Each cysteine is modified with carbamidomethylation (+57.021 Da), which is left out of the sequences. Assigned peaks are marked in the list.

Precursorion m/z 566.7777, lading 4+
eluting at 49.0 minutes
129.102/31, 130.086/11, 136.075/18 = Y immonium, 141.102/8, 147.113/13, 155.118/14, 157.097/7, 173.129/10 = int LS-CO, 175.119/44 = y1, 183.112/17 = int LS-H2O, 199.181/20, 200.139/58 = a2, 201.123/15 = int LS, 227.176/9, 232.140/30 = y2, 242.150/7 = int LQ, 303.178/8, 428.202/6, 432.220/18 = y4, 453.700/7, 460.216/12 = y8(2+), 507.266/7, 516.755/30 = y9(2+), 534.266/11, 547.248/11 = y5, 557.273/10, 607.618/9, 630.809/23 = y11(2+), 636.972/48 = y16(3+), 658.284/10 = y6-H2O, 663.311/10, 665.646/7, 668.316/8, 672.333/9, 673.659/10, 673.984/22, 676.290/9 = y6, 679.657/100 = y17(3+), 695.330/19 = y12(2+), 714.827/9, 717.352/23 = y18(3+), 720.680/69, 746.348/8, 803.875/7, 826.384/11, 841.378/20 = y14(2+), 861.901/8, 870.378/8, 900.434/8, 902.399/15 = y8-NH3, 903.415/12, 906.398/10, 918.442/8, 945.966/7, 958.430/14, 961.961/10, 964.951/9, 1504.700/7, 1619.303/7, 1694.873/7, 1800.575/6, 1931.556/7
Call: NLQARYEEEVLSREDAEGR
Probability: 0.99
Formula: C93H150N30O36 | Precursor mass error: -0.5 ppm | Matched intensity: 54% | Measured neutral mass: 2263.082 Da | Residues the ladder does not order: A4-R5, Y6-E7, E9-V10, S12-R13, A16-E17

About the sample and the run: The sample under study is from Homo sapiens. Experimental condition: clinical group: histologically normal; time: adult; material: frontal cortex; extract: basic reversed-phase peptide fractionation; method: basic reversed-phase fractionation, LTQ Orbitrap Elite; fraction: 07. The peptides come from proteins digested with trypsin. Peptides were fragmented with HCD.